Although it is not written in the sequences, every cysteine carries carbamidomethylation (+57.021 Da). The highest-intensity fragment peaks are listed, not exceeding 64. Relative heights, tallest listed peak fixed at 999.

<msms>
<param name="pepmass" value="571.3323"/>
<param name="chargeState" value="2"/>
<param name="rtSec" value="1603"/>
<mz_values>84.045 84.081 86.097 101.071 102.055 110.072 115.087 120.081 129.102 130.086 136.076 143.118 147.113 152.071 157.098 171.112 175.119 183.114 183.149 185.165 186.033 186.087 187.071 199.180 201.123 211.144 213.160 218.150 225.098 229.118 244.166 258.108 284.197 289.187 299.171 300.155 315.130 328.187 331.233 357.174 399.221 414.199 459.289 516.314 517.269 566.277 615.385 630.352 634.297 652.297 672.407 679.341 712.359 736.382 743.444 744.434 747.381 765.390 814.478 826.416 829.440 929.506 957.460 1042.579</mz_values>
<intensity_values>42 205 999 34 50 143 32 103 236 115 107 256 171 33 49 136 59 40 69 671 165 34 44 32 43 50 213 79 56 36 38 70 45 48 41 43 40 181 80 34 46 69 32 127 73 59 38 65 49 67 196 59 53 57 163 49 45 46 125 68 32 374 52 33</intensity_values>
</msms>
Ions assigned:
84.045	immonium Q-NH3
84.081	immonium K-NH3
86.097	immonium L/I
101.071	immonium Q
129.102	y1-H2O
130.086	y1-NH3
147.113	y1
157.098	int(GV)
185.165	a2
186.087	int(GQ)
187.071	int(DA)
201.123	y2-NH3
213.160	b2
218.150	y2
229.118	int(ID)
258.108	int(DAA)
299.171	int(GQL)
300.155	int(IDA)
315.130	int(DAAG)
328.187	b3
331.233	y3
399.221	b4
459.289	y4
516.314	y5
615.385	y6
672.407	y7
743.444	y8
814.478	y9
929.506	y10
1042.579	y11
Assignment: VIDAAGVGQLAK, probability 99%
Monoisotopic mass: 1140.6503 Da
Precursor mass error: -0.2 ppm
Bonds covered: 11 of 11
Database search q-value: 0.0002
Order not shown by the fragments: none

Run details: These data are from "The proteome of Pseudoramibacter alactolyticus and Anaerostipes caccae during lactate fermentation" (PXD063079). The study's record names Anaerostipes caccae and Pseudoramibacter alactolyticus. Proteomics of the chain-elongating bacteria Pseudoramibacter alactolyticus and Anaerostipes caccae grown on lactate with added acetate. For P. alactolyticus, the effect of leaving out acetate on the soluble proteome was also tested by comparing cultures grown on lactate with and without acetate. The digestion used trypsin. Acquired on Q Exactive with HCD.